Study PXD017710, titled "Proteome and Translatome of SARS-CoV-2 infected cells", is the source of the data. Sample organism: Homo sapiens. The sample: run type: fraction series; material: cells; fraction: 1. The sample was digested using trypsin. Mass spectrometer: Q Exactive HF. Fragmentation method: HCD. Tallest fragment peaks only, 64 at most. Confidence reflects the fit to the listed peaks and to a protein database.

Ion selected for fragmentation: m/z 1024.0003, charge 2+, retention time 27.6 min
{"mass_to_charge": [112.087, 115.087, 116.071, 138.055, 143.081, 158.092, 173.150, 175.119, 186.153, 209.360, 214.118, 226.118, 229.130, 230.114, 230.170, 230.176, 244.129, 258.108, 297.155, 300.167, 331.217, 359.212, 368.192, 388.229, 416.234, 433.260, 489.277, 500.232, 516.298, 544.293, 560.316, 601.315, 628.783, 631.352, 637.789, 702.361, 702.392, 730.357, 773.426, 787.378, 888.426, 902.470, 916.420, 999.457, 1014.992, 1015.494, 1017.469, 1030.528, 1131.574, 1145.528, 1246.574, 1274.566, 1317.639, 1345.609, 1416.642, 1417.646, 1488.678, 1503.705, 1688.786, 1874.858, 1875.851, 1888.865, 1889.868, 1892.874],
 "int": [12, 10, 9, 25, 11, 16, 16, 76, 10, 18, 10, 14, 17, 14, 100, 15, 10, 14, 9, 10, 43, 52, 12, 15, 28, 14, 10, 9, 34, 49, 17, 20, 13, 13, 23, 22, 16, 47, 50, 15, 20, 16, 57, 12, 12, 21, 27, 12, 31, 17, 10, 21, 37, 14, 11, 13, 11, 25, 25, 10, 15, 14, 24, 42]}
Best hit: [TMT6plex]-EGQGEGETQEAAAATAAAR (99%)
Modifications: a TMT 6/10/11-plex tag on the N-terminus; Chemical formula: C79[13C]4H136N25[15N]O34; Mass error: +2.1 ppm; Bond coverage: 16 of 18; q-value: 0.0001; Protein match: Epiplakin (EPPK1, P58107); Protein's organism: Homo sapiens; Observed mass: 2045.986 Da; Residues the ladder does not order: none
What each peak is: tag ion 230.170 | y1 175.119 | b7 916.420 | b1 359.212 | y9 773.426 | b3 544.293 | b5 730.357 | a1 331.217 | y14 1317.639 | a3 516.298 | y12 1131.574 | b2 416.234 | b8 1017.469 | y16 1503.705 | y18 1688.786 | a5 702.361 | precursor-NH3++ 1015.494 | b10 1274.566 | a7 888.426 | b4 601.315 | b9 1145.528 | y6 560.316 | y2-NH3 229.130 | y10 902.470 | y8 702.392 | y1-NH3 158.092 | b6 787.378 | y4 388.229 | internal TQ 230.114 | b11 1345.609 | internal QE 258.108 | internal AAT-H2O 226.118 | y7 631.352 | b12 M+1 1417.646 | precursor-H2O++ 1014.992 | y11 1030.528 | imm R-NH3 112.087 | b8-H2O 999.457 | b12 1416.642 | internal AA 143.081 | internal AAT 244.129 | internal AAA 214.118 | internal AA-CO 115.087 | y3-NH3 300.167 | a10 1246.574 | y5 489.277